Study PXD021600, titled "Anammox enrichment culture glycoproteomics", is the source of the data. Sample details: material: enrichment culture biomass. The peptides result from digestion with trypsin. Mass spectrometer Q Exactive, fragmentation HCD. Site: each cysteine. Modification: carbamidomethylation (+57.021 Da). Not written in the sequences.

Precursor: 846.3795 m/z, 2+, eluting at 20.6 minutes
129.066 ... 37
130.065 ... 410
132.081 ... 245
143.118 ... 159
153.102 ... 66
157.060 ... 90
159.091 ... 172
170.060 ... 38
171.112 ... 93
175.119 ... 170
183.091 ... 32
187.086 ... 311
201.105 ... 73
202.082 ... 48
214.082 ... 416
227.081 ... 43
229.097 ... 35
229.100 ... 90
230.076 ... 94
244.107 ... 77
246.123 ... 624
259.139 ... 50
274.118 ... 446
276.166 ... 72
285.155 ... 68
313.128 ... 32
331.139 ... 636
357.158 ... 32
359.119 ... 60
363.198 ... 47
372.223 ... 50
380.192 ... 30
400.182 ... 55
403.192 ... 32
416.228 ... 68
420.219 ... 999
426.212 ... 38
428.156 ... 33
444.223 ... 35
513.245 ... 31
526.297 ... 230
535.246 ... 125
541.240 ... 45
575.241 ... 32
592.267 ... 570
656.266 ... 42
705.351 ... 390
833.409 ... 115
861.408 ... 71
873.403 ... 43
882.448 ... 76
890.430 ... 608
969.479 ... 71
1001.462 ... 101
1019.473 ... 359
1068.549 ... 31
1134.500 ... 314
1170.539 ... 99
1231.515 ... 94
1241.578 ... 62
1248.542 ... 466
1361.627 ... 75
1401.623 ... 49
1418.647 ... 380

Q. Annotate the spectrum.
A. 175.119 is y_1 +R | 276.166 is y_2 +T | 363.198 is y_3 +S | 420.219 is y_4 +G | 535.246 is y_5 +D | 592.267 is y_6 +G | 705.351 is y_7 +L | 833.409 is y_8 +Q | 890.430 is y_9 +G | 1019.473 is y_10 +E | 1134.500 is y_11 +D | 1248.542 is y_12 +N | 1361.627 is y_13 +L | 1418.647 is y_14 +G | 274.118 is b_2 +SW | 331.139 is b_3 +G | 444.223 is b_4 +L | 259.139 is y_2-NH3 | 403.192 is y_4-NH3 | 575.241 is y_6-NH3 | 873.403 is y_9-NH3 | 1001.462 is y_10-H2O | 1231.515 is y_12-NH3 | 1401.623 is y_14-NH3 | 313.128 is b_3-H2O | 426.212 is b_4-H2O | 541.240 is b_5-NH3 | 656.266 is b_6-NH3 | 246.123 is a_2 | 416.228 is a_4 | 143.118 is int. GL-CO | 171.112 is int. GL | 202.082 is int. ND-CO | 230.076 is int. ND | 244.107 is int. WG | 285.155 is int. GLN | 359.119 is int. NDE | 400.182 is int. GLND | 159.091 is immonium W

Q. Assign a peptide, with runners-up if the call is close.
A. {"SWGLNDEGQLGDGSTR": "99%"}